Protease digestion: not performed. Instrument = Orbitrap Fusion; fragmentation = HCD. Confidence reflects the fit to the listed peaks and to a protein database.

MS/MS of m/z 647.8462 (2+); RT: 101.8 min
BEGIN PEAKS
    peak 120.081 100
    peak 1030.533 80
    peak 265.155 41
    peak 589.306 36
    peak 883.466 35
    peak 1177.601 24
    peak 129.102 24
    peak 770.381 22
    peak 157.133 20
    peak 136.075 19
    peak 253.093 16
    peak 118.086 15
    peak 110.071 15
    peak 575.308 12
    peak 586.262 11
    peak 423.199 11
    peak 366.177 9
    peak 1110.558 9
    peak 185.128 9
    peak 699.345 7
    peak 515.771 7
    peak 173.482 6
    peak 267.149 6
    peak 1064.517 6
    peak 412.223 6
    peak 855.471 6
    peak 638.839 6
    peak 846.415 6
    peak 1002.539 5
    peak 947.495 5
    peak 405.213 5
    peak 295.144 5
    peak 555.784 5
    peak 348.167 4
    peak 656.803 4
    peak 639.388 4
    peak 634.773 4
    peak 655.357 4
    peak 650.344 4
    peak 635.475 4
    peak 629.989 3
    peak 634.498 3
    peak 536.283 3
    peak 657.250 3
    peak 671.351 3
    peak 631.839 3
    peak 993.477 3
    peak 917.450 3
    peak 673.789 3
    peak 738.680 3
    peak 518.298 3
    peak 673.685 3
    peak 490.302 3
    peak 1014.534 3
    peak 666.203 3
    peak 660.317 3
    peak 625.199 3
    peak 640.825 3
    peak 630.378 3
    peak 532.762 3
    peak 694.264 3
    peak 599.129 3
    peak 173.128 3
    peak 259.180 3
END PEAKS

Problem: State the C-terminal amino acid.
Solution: Residue: valine (V).

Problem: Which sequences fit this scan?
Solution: ALYGIHDIFFV [99%]

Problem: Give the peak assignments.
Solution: 110.071: imm H, 118.086: y1, 120.081: imm F, 136.075: imm Y, 157.133: a2, 185.128: b2, 253.093: internal HD, 265.155: y2, 267.149: internal FF-28, 295.144: internal FF, 366.177: internal IHD, 405.213: b4, 412.223: y3, 423.199: internal GIHD, 490.302: a5, 515.771: b9^2, 518.298: b5, 555.784: y9^2, 589.306: b10^2, 638.839: parent-18^2, 655.357: b6, 770.381: b7, 855.471: a8, 883.466: b8, 947.495: y8, 1002.539: a9, 1030.533: b9, 1110.558: y9, 1177.601: b10

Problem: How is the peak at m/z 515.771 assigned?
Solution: Peak m/z 515.771 -> b9^2: the first 9 residues (ALYGIHDIF), charge 2+.

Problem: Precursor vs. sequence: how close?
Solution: Using the theoretical m/z of 647.8452, one obtains an error of +1.6 ppm.

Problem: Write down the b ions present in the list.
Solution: b2, b4, b5, b6, b7, b8, b9 and b10.